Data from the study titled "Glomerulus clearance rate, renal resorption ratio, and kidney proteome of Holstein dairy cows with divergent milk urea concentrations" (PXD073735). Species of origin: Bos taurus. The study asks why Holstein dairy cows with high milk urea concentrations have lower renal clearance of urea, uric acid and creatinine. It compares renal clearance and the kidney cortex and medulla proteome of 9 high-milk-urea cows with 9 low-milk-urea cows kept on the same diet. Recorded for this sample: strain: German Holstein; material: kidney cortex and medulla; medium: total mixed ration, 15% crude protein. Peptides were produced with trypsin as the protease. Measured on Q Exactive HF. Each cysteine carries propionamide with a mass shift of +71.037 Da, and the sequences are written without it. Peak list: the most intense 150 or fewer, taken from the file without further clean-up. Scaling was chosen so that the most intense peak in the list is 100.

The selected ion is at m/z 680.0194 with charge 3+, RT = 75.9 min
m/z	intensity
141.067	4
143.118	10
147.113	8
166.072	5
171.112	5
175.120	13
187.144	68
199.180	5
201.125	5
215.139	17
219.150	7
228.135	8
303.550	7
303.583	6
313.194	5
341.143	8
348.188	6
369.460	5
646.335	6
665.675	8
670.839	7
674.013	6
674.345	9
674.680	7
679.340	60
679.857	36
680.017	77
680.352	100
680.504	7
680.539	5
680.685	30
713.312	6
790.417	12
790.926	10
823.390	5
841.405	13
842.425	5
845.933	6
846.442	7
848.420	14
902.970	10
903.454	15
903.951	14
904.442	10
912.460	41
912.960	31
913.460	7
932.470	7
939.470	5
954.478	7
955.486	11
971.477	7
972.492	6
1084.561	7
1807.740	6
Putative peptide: TIEDLRDQILGATIENSK plus a sodium ion in place of a proton (+21.982 Da), site not determined
Conf.: 40%
Precursor neutral mass: 2037.036 Da
Ions assigned: 680.352 [parent³⁺ M+1] | 680.017 [parent³⁺] | 187.144 [a2] | 912.460 [y16²⁺] | 912.960 [y16²⁺ M+1] | 680.685 [parent³⁺ M+2] | 215.139 [b2] | 903.454 [y16-H2O²⁺] | 903.951 [y16-H2O²⁺ M+1] | 841.405 [y8] | 790.417 [y14²⁺] | 143.118 [internal LG-CO] | 674.345 [parent-H2O³⁺ M+1] | 147.113 [y1] | 674.680 [parent-H2O³⁺ M+2] | 971.477 [b8] | 846.442 [b15²⁺ M+1] | 1084.561 [b9] | 913.460 [y16²⁺ M+2] | 954.478 [y9] | 674.013 [parent-H2O³⁺] | 348.188 [y3] | 646.335 [y17³⁺] | 845.933 [b15²⁺] | 823.390 [y8-H2O] | 171.112 [internal LG]